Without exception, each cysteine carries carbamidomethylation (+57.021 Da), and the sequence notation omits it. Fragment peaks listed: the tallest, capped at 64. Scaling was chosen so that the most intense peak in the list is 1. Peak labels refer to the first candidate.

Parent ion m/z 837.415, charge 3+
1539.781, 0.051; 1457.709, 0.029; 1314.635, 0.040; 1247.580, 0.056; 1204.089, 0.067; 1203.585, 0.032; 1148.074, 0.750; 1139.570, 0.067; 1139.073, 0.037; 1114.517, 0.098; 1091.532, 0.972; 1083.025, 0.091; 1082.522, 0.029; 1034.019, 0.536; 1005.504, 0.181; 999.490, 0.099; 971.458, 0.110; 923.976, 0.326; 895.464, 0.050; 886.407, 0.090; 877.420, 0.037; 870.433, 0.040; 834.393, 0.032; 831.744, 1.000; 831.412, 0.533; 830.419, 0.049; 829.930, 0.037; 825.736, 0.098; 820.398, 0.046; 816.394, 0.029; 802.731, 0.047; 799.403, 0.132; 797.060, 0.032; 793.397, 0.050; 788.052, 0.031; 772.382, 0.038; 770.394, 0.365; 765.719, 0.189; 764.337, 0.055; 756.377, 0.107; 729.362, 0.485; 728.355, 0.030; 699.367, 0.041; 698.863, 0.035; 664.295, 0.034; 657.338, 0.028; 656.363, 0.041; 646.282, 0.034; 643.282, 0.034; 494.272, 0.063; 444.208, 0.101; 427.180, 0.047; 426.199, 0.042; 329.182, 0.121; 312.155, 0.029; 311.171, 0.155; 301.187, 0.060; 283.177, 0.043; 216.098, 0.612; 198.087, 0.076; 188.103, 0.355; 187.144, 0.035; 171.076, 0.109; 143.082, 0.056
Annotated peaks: 494.272 y4; 657.338 y5; 886.407 y7; 999.490 y8; 1114.517 y9; 1314.635 y11; 1539.781 y13; 770.394 y13²⁺; 895.464 y15²⁺; 923.976 y16²⁺; 1005.504 y17²⁺; 1034.019 y18²⁺; 1091.532 y19²⁺; 1148.074 y20²⁺; 765.719 y20³⁺; 799.403 y21³⁺; 216.098 b2; 329.182 b3; 444.208 b4; 664.295 b6; 834.393 b8; 971.458 b9; 698.863 b13²⁺; 756.377 b14²⁺; 870.433 b16²⁺; 1082.522 b19²⁺; 1083.025 y19-NH3²⁺; 1139.073 y20-H2O²⁺; 1139.570 y20-NH3²⁺; 198.087 b2-H2O; 311.171 b3-H2O; 312.155 b3-NH3; 426.199 b4-H2O; 427.180 b4-NH3; 646.282 b6-H2O; 816.394 b8-H2O; 188.103 a2; 301.187 a3; 831.412 precursor-H2O³⁺; 831.744 precursor-NH3³⁺; 699.367 b13²⁺ iso1
First choice: NTLDGYGIHPKSIDLDNYFTAR
Match probability: 0.99
Alternatives: none
Modifications: none
Calculated mass: 2509.2238 Da
Observed mass: 2509.223 Da
Residues the ladder does not order: P10-K11, S12-I13, T20-R22

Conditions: The sample: run type: standard. Ion dissociation was performed by HCD. The sample consists of synthetic peptides.